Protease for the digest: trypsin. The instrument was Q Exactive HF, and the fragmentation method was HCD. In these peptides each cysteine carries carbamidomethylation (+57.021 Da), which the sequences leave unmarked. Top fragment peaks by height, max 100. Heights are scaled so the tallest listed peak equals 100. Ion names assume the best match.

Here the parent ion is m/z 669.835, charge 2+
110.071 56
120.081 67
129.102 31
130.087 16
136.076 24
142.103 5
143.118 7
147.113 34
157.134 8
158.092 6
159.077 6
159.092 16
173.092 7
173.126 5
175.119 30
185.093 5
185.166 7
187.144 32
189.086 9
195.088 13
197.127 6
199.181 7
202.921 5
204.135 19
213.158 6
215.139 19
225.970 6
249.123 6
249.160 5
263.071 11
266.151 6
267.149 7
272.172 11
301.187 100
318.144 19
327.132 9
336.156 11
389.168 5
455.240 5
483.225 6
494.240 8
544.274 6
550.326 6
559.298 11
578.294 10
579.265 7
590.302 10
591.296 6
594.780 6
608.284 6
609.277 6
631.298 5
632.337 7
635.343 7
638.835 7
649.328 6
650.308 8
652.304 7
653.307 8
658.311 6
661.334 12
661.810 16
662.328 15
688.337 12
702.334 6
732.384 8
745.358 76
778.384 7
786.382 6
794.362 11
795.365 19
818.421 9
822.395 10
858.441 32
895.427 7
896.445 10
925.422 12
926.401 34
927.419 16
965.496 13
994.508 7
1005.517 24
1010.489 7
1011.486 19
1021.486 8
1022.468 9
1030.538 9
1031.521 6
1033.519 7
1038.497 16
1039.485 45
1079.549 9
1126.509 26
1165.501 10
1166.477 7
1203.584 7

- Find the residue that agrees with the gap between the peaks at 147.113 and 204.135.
  The observed gap, 57.022, agrees with the residue mass of glycine (G), 57.021.

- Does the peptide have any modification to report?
  No reportable modification.

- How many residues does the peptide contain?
  12 residues long.

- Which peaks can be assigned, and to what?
  147.113 (y1), 204.135 (y2), 301.187 (y3), 195.088 (b2), 494.240 (b5), 608.284 (b6), 794.362 (b7), 1038.497 (b9), 129.102 (y1-H2O), 130.087 (y1-NH3), 389.168 (b7-NH3++), 1010.489 (a9), 661.334 (parent-NH3++), 110.071 (immonium H), 159.092 (immonium W)

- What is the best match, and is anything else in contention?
  HGDLANWMIPGK
Confidence: 0.99

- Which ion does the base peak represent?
  The peak at m/z 301.187 comes from y3, that is, the last 3 residues (PGK), charge 1+.

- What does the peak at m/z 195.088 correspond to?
  The ion b2 accounts for m/z 195.088: the first 2 residues (HG), charge 1+.

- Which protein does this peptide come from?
  Succinyl-CoA:3-ketoacid-coenzyme A transferase (oxct1a, A0A8D2ZM77), residues 447 to 458 (shared; other genes: 2).